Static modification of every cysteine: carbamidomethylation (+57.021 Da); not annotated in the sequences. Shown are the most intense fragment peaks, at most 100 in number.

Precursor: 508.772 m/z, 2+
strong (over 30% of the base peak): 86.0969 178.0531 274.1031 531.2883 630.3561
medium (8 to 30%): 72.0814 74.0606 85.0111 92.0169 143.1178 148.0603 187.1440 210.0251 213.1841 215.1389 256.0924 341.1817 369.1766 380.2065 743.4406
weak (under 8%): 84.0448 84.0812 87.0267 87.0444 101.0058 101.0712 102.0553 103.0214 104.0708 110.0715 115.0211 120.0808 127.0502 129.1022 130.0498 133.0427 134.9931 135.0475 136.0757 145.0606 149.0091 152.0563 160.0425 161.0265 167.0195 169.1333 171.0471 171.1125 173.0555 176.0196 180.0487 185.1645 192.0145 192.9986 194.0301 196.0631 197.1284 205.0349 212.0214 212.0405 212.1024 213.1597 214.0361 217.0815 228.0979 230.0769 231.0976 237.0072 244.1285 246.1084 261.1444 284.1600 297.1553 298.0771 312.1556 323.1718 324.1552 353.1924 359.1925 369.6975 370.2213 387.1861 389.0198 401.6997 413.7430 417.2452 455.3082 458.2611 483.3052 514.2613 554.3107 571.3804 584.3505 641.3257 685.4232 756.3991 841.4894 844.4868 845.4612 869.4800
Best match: GDTLVNRIE
Reliability: near certain, 99%
Molecular formula: C42H73N13O16
Explained intensity: 59%
Cleavages seen: 7 of 8
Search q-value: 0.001
From protein: Green fluorescent protein (GFP, P42212)
Residues: 116-124
Protein's organism: Aequorea victoria
Precursor neutral mass: 1015.529 Da
Peak labels: 72.0814 = immonium V, 74.0606 = immonium T, 84.0448 = immonium E-18, 86.0969 = immonium L/I, 102.0553 = immonium E, 130.0498 = y1-18, 145.0606 = a2, 148.0603 = y1, 173.0555 = b2, 185.1645 = internal LV-28, 187.1440 = internal TL-28, 197.1284 = internal TL-18, 213.1597 = internal LV, 215.1389 = internal TL, 217.0815 = internal DT, 246.1084 = a3, 256.0924 = b3-18, 261.1444 = y2, 274.1031 = b3, 359.1925 = a4, 369.1766 = b4-18, 369.6975 = b7-18(2+), 370.2213 = internal VNR, 387.1861 = b4, 413.7430 = y7-18(2+), 417.2452 = y3, 483.3052 = internal LVNR, 514.2613 = y4-17, 531.2883 = y4, 630.3561 = y5, 743.4406 = y6, 756.3991 = b7, 841.4894 = a8, 844.4868 = y7, 869.4800 = b8

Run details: Organism of origin: Homo sapiens. The study maps phosphorylation sites on recombinant human Sgk3 kinase purified from two expression hosts, insect Sf9 cells and human HEK 293T cells, to check stimulation loop, turn motif and hydrophobic motif phosphorylation. Each purified protein was digested with GluC and analysed by LC-MS/MS. Experimental condition: strain: Sf9 insect cells (expression host); material: purified recombinant Sgk3 protein; extract: GluC digest. The proteins underwent Glu-C digestion. MS/MS acquired on Q Exactive. Processing: isotope clusters collapsed and converted to charge 1; other peaks left as measured.